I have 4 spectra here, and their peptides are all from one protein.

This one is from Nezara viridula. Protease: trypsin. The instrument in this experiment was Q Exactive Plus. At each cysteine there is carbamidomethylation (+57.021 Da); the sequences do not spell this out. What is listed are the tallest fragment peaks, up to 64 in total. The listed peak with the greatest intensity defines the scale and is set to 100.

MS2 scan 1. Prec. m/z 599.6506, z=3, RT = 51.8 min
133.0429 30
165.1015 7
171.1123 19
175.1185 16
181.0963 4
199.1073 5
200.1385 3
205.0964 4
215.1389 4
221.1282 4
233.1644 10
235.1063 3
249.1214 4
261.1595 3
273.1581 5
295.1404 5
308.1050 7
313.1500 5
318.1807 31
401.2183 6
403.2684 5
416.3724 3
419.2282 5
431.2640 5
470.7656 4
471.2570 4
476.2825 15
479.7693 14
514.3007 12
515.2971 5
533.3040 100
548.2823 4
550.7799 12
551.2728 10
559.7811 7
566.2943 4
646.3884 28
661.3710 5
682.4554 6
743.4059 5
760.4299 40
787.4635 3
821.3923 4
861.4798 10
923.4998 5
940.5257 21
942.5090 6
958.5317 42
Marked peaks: y(1) (175.12) | y(4) (476.28) | y(5) (533.30) | y(6) (646.39) | y(7) (760.43) | y(8) (861.48) | y(9) (958.53) | y(9) 2+ (479.77) | y(10) 2+ (559.78) | b(2) (171.11) | b(3) (318.18) | b(4) (431.26) | y(5)-H2O (515.30) | y(7)-NH3 (743.41) | y(9)-H2O (940.53) | y(9)-H2O 2+ (470.77) | y(9)-NH3 2+ (471.26) | y(10)-H2O 2+ (550.78) | y(10)-NH3 2+ (551.27) | b(5)-H2O (514.30) | b(6)-H2O (661.37) | a(4) (403.27) | int. PT-H2O (181.10) | int. PT (199.11) | int. GF (205.10) | int. LT (215.14) | int. TF-CO (221.13) | int. FL-CO (233.16) | int. TF (249.12) | int. FL (261.16) | int. PTN-H2O (295.14) | int. FC (308.11) | int. PTN (313.15) | int. GFLT (419.23) | immonium C(cam) (133.04)
Hits:
  LGFLTFCPTNLGTTVR	0.99

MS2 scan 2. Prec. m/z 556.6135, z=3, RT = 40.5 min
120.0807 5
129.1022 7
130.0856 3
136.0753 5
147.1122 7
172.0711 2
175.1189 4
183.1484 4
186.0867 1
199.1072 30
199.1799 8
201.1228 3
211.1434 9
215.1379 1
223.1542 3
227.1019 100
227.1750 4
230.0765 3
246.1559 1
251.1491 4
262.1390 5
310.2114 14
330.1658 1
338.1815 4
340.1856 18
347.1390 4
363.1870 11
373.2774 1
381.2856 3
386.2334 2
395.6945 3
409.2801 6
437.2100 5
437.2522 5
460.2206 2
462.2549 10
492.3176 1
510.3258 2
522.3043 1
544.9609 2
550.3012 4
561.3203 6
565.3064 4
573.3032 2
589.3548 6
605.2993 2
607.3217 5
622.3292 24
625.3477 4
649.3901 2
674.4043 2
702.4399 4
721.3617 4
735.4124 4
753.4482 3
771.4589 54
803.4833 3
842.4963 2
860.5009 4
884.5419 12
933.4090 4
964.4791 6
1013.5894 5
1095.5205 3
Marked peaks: y(1) (175.12) | y(2) (338.18) | y(3) (437.25) | y(4) (565.31) | y(5) (622.33) | y(6) (735.41) | y(9) (964.48) | y(10) (1095.52) | b(2) (227.18) | b(5) (573.30) | b(9) (933.41) | y(5)-NH3 (605.30) | a(2) (199.18) | immonium Y (136.08)
Hits:
  LISMQMGGDLGQVYR	0.99
Probably mixed in: HLADIGNSGTLTDLLK/3 at m/z 556.64, with y(1) (147.11) | b(2) (251.15) | y(3) (373.28) | b(4) (437.21) | y(5) (589.35) | b(6) (607.32) | y(6) (702.44) | b(7) (721.36) | y(7) (803.48) | y(8) (860.50)

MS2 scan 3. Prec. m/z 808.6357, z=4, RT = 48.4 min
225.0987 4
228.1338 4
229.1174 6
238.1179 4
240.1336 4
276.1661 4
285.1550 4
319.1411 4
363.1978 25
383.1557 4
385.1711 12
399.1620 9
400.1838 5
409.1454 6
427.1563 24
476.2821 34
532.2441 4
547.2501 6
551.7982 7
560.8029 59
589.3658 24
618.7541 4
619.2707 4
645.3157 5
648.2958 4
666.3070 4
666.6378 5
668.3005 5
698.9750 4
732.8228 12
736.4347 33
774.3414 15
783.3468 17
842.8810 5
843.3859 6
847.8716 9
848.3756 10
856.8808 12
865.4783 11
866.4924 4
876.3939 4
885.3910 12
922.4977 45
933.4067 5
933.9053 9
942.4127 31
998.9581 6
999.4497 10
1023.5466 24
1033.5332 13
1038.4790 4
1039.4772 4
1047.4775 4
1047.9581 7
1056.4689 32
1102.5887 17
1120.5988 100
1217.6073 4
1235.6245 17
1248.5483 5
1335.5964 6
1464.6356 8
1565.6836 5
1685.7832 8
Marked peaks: y(2) (276.17) | y(3) (363.20) | y(4) (476.28) | y(5) (589.37) | y(6) (736.43) | y(7) (865.48) | y(8) (922.50) | y(9) (1023.55) | y(10) (1120.60) | y(10) 2+ (560.80) | y(11) (1235.62) | b(4) (427.16) | b(12) (1335.60) | b(12) 2+ (668.30) | b(13) (1464.64) | b(13) 2+ (732.82) | b(14) (1565.68) | b(14) 2+ (783.35) | b(15) 2+ (856.88) | b(16) 2+ (885.39) | b(17) 2+ (942.41) | b(18) 2+ (998.96) | b(18) 3+ (666.31) | b(19) 2+ (1056.47) | b(23) 2+ (1248.55) | y(10)-H2O (1102.59) | y(10)-H2O 2+ (551.80) | y(11)-H2O (1217.61) | b(4)-H2O (409.15) | b(14)-H2O 2+ (774.34) | b(15)-H2O 2+ (847.87) | b(16)-H2O 2+ (876.39) | b(17)-H2O 2+ (933.41) | b(17)-NH3 2+ (933.91) | b(19)-NH3 2+ (1047.96) | a(4) (399.16) | int. SH (225.10) | int. NL (228.13) | int. VE (229.12) | int. GNL (285.16) | int. FGN (319.14) | int. PTGE (385.17) | int. GNLD (400.18) | b(18) 3+ 13C (666.64) | b(15)-H2O 2+ 13C (848.38)
Hits:
  SDSHPPKEWGDVETFGNLDPTGEFIISTR	0.99

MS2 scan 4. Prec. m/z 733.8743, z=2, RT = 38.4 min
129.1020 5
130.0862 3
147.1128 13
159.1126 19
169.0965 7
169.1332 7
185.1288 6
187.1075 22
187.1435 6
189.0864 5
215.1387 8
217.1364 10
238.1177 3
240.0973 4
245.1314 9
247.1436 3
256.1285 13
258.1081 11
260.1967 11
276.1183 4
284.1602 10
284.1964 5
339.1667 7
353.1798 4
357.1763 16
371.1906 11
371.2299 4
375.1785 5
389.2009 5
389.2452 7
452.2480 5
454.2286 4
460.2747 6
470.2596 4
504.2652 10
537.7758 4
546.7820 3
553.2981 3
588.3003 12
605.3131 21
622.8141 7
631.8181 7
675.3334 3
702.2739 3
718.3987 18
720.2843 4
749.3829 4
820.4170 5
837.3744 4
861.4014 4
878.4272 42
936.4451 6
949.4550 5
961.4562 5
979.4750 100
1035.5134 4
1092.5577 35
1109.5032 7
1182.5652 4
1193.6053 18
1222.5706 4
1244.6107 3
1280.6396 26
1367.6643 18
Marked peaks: y(1) (147.11) | y(2) (260.20) | y(4) (504.27) | y(5) (605.31) | y(6) (718.40) | y(7) (878.43) | y(8) (979.48) | y(9) (1092.56) | y(9) 2+ (546.78) | y(10) (1193.61) | y(11) (1280.64) | y(12) (1367.66) | b(2) (187.11) | y(1)-H2O (129.10) | y(1)-NH3 (130.09) | y(3)-H2O (371.23) | y(7)-NH3 (861.40) | y(8)-H2O (961.46) | y(9)-H2O 2+ (537.78) | y(10)-H2O 2+ (588.30) | y(11)-H2O 2+ (631.82) | y(12)-H2O 2+ (675.33) | b(2)-H2O (169.10) | b(3)-H2O (256.13) | b(4)-H2O (357.18) | b(5)-H2O (470.26) | a(2) (159.11) | int. TL-CO (187.14) | int. ST (189.09) | int. TL (215.14) | int. SST-H2O (258.11) | int. SST (276.12) | int. SSTL (389.20)
Hits:
  VSSTLTCLTDELK	0.99

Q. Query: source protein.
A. arginine kinase (NEZAVI_LOCUS9930, A0A9P0HFA5).

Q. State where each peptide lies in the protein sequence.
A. SDSHPPKEWGDVETFGNLDPTGEFIISTR (96-124), VSSTLTCLTDELK (152-164), LISMQMGGDLGQVYR (230-244), LGFLTFCPTNLGTTVR (265-280).

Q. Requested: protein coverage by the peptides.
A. Residues covered: 73; residues in the protein: 356; coverage: 21%.